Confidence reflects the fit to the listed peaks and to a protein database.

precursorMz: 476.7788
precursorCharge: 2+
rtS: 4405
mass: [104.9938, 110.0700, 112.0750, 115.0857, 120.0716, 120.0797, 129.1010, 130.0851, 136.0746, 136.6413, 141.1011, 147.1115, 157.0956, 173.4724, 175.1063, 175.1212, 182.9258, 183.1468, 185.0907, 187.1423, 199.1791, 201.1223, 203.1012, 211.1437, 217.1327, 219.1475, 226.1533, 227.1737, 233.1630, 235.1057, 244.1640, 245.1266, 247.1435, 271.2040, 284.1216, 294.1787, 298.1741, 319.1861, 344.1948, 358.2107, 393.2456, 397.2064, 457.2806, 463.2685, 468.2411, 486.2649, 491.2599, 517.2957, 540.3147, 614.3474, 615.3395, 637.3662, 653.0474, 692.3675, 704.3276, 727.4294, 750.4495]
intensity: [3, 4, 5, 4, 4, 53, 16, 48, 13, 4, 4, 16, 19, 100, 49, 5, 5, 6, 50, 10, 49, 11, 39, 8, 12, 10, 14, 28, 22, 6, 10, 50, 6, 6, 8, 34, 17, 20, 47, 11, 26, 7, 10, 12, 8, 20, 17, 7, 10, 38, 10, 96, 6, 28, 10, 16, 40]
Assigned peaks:
147.1115 y1
294.1787 y2
393.2456 y3
540.3147 y4
637.3662 y5
319.1861 y5++
750.4495 y6
203.1012 b2
129.1010 y1-H2O
130.0851 y1-NH3
185.0907 b2-H2O
298.1741 b3-H2O
175.1063 a2
183.1468 int(LP-CO)
211.1437 int(LP)
217.1327 int(PF-CO)
219.1475 int(FV-CO)
245.1266 int(PF)
247.1435 int(FV)
344.1948 int(PFV)
358.2107 int(LPF)
457.2806 int(LPFV)
491.2599 int(PFVF)
120.0797 immonium F
Leading candidate: TTLPFVFK
Confidence: confident
Next best: none
PTMs: none
Monoisotopic mass: 951.5430 Da
Intensity explained: 58%
Cleavages seen: 6 of 7
Neutral mass: 951.543 Da

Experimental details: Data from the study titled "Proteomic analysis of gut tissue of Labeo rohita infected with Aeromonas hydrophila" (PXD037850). The sample analysed here came from Labeo rohita. Sample conditions: material: intestine tissue; treatment: vehicle (PBS injection); time: 48 hours post infection. Protease for the digest: trypsin. Instrument: Orbitrap Fusion, HCD.